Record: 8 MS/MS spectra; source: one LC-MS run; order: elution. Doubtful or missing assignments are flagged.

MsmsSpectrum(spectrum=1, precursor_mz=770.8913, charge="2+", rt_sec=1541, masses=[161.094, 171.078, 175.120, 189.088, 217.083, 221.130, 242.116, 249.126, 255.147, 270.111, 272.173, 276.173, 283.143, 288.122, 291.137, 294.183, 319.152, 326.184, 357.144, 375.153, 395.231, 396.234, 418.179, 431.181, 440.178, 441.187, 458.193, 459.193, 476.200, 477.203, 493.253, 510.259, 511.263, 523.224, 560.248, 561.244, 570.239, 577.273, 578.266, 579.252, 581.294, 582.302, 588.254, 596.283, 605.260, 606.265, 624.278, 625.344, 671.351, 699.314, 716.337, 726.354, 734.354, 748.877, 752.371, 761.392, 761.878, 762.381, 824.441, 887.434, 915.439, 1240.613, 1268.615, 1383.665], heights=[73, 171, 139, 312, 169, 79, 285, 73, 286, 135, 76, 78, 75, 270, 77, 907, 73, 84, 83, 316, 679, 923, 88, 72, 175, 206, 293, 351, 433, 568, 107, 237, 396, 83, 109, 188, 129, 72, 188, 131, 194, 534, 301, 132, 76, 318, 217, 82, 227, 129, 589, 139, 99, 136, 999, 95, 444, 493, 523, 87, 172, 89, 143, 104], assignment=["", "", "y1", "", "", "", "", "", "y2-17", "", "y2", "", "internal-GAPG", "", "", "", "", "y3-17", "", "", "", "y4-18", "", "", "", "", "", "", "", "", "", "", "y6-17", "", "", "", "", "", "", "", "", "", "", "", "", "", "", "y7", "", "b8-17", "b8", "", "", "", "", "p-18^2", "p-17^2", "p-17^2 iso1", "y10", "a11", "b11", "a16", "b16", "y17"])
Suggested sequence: RGGTATGDAGAPGGAAPR picked at isotope +1 - probable, 90%
Modified residues: none; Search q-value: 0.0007; Source protein: Proteasome subunit alpha type (A0A8R1WES0); Protein positions: 242-259; Precursor neutral mass: 1539.768 Da (M+1 peak)

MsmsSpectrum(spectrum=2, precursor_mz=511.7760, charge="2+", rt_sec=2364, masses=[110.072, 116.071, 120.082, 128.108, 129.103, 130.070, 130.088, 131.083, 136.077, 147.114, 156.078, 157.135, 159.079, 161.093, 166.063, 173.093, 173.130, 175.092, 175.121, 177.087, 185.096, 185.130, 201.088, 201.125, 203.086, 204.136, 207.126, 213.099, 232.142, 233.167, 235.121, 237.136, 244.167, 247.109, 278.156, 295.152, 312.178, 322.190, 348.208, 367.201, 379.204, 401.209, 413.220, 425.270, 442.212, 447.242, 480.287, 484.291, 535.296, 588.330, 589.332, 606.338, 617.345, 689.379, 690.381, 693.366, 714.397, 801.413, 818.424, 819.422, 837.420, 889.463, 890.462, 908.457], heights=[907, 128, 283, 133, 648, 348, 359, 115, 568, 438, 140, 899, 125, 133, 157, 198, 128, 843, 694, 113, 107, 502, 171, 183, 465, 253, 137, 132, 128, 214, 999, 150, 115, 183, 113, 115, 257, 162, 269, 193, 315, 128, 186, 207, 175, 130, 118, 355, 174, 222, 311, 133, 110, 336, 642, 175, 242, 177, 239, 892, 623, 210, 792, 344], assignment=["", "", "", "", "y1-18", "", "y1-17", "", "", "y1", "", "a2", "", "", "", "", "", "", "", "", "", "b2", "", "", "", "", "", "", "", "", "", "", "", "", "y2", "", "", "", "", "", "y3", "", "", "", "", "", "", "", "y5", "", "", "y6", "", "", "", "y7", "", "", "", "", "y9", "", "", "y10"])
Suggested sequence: LAGSSAGVTMK picked at isotope +1 - confident, 99%
Modified residues: none; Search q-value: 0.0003; Precursor neutral mass: 1021.537 Da (M+1 peak)

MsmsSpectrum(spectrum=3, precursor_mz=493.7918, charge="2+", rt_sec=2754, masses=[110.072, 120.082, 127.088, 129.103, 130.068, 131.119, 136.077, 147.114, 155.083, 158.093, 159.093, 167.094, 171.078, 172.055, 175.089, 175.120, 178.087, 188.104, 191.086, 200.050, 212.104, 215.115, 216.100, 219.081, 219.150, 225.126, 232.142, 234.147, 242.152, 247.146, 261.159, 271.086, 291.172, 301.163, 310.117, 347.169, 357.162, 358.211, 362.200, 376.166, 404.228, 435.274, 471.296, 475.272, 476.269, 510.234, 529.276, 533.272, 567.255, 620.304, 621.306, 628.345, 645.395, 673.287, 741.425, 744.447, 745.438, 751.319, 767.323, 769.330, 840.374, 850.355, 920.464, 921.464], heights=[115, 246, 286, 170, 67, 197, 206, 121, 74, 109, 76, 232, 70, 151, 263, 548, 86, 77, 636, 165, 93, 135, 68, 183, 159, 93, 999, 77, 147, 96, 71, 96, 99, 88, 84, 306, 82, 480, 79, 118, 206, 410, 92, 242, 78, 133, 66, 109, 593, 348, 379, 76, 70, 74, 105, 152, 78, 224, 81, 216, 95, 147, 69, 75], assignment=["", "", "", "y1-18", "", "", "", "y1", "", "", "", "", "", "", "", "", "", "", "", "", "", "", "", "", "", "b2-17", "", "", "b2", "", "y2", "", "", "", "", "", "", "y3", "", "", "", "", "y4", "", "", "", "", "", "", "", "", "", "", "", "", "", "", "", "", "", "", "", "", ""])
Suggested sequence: IQSSVLPNK picked at isotope +1 - likely, 75%
Precursor neutral mass: 985.569 Da (M+1 peak)

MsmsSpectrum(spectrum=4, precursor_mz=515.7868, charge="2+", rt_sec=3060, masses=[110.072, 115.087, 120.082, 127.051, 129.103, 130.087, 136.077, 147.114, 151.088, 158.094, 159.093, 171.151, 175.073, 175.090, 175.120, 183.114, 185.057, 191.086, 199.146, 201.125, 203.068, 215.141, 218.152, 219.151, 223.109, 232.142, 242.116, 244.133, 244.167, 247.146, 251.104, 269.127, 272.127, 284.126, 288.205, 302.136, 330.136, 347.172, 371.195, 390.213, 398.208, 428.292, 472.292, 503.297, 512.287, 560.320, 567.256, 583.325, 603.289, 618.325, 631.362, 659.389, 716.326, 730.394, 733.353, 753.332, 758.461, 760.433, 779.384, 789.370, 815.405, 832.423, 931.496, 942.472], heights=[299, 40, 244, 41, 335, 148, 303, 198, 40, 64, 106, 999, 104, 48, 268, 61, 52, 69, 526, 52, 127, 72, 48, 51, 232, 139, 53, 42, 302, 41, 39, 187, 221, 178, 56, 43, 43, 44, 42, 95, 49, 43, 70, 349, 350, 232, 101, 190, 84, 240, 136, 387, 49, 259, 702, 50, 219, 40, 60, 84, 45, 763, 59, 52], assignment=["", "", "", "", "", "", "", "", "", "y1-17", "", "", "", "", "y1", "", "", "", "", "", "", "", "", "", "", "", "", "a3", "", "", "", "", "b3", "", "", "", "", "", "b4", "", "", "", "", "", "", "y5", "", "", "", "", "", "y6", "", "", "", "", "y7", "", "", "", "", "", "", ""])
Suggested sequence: GDVVVNAVTR picked at isotope +1 - possible, 55%
Precursor neutral mass: 1029.559 Da (M+1 peak)

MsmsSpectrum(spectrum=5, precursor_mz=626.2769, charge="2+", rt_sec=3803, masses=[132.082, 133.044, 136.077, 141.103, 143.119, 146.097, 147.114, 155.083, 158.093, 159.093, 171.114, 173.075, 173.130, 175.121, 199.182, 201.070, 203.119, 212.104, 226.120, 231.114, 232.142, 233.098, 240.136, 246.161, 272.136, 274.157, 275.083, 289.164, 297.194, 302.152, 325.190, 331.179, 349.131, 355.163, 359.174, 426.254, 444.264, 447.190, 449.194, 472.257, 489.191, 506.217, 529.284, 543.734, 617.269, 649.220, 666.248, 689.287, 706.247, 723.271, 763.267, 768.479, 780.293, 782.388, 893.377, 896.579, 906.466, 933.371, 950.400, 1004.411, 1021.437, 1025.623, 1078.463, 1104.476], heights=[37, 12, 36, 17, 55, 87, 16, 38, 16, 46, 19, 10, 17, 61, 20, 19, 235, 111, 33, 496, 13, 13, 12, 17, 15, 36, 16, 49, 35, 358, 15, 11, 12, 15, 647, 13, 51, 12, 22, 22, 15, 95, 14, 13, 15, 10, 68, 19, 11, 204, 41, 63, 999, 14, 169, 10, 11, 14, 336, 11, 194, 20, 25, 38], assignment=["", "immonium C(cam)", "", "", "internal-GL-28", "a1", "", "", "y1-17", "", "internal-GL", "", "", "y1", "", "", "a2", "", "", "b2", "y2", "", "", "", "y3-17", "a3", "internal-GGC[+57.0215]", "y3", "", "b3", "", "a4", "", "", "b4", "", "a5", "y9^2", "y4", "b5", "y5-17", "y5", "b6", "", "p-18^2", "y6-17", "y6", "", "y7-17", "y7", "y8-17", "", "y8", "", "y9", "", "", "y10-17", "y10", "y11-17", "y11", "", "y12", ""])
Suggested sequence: [+26.0157]-FGAGLGGC[+57.0215]GC[+57.0215]GGR - probable, 90%
Modified residues: an acetaldehyde adduct on the N-terminus, carbamidomethylation on C8 and carbamidomethylation on C10; Mass error: +8.6 ppm; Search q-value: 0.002; Precursor neutral mass: 1250.539 Da

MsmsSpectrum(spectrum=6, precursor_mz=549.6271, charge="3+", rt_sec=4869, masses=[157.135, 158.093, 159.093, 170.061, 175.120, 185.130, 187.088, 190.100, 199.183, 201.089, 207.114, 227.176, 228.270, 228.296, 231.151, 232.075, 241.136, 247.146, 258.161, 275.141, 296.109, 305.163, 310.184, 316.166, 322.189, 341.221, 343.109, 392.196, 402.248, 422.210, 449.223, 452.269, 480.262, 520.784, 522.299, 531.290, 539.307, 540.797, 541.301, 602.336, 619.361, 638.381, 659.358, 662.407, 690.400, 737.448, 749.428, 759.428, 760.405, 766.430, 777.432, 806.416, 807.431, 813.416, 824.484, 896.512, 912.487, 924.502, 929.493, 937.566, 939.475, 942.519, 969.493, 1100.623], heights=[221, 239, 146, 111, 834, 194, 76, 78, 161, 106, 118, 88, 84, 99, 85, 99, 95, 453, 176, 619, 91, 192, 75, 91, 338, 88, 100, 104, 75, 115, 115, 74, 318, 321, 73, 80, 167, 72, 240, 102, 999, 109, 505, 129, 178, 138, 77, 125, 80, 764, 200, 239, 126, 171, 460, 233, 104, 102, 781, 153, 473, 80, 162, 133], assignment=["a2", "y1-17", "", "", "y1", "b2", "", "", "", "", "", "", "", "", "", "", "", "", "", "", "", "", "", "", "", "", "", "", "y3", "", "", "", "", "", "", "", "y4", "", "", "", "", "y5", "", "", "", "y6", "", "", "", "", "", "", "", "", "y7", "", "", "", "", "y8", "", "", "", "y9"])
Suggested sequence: IAEAC[+57.0215]YISVVHNIR picked at isotope +2 - confident, 99%
Modified residues: carbamidomethylation on C5; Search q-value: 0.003; Precursor neutral mass: 1645.859 Da (M+2 peak)

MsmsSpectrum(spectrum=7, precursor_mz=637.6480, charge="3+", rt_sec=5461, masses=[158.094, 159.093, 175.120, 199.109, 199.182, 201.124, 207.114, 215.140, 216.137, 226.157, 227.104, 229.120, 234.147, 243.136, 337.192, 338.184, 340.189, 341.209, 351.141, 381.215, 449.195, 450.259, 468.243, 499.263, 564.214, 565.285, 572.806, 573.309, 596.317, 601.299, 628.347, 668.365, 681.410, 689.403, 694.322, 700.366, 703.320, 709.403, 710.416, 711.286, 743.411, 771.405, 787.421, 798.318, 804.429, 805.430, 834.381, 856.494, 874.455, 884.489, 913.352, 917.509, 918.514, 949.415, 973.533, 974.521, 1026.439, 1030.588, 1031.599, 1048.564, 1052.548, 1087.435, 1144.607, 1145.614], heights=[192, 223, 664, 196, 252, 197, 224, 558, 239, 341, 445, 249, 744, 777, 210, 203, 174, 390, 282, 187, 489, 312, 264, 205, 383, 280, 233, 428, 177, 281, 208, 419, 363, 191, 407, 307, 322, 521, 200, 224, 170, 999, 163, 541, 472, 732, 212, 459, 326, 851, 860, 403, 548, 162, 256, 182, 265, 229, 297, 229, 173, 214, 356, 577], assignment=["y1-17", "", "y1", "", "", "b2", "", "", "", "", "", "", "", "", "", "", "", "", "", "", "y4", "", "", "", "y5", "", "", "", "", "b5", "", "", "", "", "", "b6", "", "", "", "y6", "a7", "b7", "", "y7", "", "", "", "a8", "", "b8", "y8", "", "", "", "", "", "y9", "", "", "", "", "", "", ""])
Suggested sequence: LSREDVALIDSFDC[+57.0215]GGR picked at isotope +1 - confident, 99%
Modified residues: carbamidomethylation on C14; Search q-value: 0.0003; Precursor neutral mass: 1909.922 Da (M+1 peak)

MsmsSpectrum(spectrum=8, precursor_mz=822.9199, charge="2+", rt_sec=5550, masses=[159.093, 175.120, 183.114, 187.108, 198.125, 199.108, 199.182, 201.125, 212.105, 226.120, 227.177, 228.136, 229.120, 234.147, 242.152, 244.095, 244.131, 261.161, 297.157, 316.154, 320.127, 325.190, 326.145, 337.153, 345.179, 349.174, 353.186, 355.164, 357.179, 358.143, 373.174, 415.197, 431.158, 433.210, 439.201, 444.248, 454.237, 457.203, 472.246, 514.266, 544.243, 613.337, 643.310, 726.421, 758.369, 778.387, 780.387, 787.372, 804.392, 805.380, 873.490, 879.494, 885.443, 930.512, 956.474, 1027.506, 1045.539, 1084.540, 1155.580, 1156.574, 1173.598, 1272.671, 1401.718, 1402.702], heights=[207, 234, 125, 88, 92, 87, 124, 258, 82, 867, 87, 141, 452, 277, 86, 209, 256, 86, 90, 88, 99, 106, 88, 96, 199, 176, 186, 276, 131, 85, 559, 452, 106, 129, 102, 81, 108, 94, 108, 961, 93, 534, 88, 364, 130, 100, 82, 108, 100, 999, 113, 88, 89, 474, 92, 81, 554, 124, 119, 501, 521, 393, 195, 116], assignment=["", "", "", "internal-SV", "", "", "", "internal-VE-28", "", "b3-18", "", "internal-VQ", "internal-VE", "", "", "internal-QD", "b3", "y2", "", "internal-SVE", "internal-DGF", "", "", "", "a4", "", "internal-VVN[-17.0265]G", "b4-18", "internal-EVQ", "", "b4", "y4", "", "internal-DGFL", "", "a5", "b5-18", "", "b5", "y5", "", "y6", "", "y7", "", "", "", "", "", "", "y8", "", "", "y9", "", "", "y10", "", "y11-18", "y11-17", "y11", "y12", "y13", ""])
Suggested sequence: GSVEVQDGFLVVN[-17.0265]GNK - likely, 75%
Precursor neutral mass: 1643.825 Da

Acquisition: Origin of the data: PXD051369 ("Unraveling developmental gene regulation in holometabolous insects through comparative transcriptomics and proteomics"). Organism: Bombyx mori. The proteins underwent trypsin digestion. Measured on Orbitrap Exploris 480 (HCD).